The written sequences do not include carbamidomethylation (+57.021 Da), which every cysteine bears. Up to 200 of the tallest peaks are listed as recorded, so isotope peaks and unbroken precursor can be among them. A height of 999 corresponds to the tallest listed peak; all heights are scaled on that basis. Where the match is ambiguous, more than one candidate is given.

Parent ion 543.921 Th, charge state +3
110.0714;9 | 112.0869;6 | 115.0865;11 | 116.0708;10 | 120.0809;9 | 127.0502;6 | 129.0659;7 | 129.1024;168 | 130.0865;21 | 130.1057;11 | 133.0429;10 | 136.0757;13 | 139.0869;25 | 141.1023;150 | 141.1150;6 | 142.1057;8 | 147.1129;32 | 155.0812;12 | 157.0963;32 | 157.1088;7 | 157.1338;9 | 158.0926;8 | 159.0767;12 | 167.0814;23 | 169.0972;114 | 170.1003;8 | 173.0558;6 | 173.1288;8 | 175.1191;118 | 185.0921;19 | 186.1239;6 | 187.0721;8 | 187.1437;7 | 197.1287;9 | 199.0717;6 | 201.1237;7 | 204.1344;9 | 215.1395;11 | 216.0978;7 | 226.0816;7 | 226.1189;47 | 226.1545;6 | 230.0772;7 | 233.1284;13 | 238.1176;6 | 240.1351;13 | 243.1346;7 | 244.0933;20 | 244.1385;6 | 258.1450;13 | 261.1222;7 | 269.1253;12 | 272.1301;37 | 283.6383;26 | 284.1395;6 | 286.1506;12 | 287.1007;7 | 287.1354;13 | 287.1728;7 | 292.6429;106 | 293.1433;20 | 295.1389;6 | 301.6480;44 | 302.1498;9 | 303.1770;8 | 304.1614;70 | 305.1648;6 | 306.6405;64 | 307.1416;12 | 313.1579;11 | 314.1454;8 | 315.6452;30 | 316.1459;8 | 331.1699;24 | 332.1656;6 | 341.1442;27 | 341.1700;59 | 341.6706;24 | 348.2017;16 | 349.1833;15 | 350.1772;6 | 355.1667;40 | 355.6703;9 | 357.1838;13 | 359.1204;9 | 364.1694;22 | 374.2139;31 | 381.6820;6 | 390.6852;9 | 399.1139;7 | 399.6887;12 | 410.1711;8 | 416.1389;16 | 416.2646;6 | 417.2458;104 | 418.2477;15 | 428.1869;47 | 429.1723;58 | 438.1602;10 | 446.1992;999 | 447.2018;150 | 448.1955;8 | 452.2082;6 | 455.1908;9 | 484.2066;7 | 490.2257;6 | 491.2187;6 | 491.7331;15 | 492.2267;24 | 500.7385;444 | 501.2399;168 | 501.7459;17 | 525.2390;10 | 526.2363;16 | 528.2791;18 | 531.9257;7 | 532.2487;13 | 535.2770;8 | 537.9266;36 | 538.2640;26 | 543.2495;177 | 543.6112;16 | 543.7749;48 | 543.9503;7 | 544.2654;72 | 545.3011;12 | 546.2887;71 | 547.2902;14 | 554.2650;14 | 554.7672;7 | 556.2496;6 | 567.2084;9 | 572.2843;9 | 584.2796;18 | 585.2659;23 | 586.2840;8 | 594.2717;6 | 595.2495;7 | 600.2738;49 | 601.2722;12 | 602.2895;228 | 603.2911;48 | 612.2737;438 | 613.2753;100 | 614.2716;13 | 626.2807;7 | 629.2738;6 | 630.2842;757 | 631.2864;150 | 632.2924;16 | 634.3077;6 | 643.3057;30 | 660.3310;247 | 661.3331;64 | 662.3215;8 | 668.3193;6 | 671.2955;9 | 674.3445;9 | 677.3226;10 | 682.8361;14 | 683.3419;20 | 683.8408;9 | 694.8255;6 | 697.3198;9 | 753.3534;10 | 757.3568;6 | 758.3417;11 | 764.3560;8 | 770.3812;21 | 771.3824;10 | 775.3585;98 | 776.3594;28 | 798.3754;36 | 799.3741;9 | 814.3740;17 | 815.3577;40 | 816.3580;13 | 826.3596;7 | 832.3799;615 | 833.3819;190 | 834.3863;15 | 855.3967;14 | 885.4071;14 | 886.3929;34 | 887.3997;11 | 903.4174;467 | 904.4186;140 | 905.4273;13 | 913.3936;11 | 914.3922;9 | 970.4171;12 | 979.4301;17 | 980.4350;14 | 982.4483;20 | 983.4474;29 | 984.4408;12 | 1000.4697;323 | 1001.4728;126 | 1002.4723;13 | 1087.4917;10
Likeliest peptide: RSSDPSPAGDNEIER
Match confidence: 0.99
Modified residues: none
Elemental formula: C64H104N22O28
Calculated monoisotopic mass: 1628.7390 Da
Matched intensity: 81%
Bond coverage: 12 of 14
Residues whose order the peaks leave open: R1-S3
Assigned peaks: {"112.0869": "imm R-17", "129.0659": "internal AG", "141.1023": "internal PA-28", "142.1057": "internal PA-28 M+1", "157.0963": "internal PS-28", "157.1088": "y1-18", "158.0926": "y1-17", "167.0814": "internal PS-18", "169.0972": "internal PA", "170.1003": "internal PA M+1", "173.0558": "internal GD", "175.1191": "y1", "185.0921": "internal PS", "215.1395": "internal EI-28", "216.0978": "internal NE-28", "226.0816": "internal NE-18", "226.1189": "internal PAG", "230.0772": "internal DN", "243.1346": "internal EI", "244.0933": "internal NE", "272.1301": "b5^2", "286.1506": "y2-18", "287.1007": "internal GDN", "287.1354": "y2-17", "303.1770": "a3", "304.1614": "y2", "305.1648": "y2 M+1", "306.6405": "b6-18^2", "307.1416": "b6-18^2 M+1", "314.1454": "b3-17", "315.6452": "b6^2", "316.1459": "b6^2 M+1", "331.1699": "b3", "341.1442": "internal PAGD", "355.1667": "b7-18^2", "355.6703": "b7-18^2 M+1", "359.1204": "internal DNE", "364.1694": "b7^2", "390.6852": "b8-18^2", "399.6887": "b8^2", "416.1389": "internal GDNE", "417.2458": "y3", "418.2477": "y3 M+1", "428.1869": "b4-18", "429.1723": "b4-17", "446.1992": "b4", "447.2018": "b4 M+1", "452.2082": "y8^2", "455.1908": "internal PAGDN", "491.7331": "y9-18^2", "492.2267": "y9-17^2", "500.7385": "y9^2", "501.2399": "y9^2 M+1", "501.7459": "y9^2 M+2", "525.2390": "b5-18", "528.2791": "y4-18", "546.2887": "y4", "547.2902": "y4 M+1", "602.2895": "a6", "603.2911": "a6 M+1", "612.2737": "b6-18", "613.2753": "b6-18 M+1", "630.2842": "b6", "631.2864": "b6 M+1", "632.2924": "b6 M+2", "643.3057": "y5-17", "660.3310": "y5", "661.3331": "y5 M+1", "770.3812": "a8", "771.3824": "a8 M+1", "775.3585": "y6", "776.3594": "y6 M+1", "798.3754": "b8", "799.3741": "b8 M+1", "814.3740": "y7-18", "815.3577": "y7-17", "816.3580": "y7-17 M+1", "832.3799": "y7", "833.3819": "y7 M+1", "834.3863": "y7 M+2", "855.3967": "b9", "885.4071": "y8-18", "886.3929": "y8-17", "887.3997": "y8-17 M+1", "903.4174": "y8", "904.4186": "y8 M+1", "905.4273": "y8 M+2", "970.4171": "b10", "983.4474": "y9-17", "1000.4697": "y9", "1001.4728": "y9 M+1", "1002.4723": "y9 M+2", "1087.4917": "y10"}

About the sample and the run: Sample conditions: run type: standard. How were the ions fragmented? By HCD. The sample consists of synthetic peptides.